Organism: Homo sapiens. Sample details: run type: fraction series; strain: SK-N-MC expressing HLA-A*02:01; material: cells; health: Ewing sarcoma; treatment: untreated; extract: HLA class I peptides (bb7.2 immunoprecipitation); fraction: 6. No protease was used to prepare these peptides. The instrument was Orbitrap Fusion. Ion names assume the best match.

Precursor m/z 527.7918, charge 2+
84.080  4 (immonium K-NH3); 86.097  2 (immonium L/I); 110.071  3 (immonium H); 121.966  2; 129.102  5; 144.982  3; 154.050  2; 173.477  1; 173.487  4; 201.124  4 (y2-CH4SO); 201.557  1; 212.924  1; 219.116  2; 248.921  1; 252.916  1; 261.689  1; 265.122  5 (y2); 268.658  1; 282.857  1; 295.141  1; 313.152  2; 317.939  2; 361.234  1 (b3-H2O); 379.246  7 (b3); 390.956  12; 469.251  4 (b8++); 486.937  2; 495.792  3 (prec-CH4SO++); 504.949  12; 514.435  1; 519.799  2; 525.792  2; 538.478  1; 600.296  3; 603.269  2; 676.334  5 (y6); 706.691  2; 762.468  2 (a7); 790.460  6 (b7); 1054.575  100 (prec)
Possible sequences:
- KIHPNTVM[+15.9949]V (90%)
Modified residues: oxidation on M8 | Monoisotopic mass: 1053.5641 Da | Mass error: +4.7 ppm | Share of listed intensity explained: 68% | Bonds covered: 3 of 8 | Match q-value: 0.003 | Taxon: Homo sapiens | Observed mass: 1053.569 Da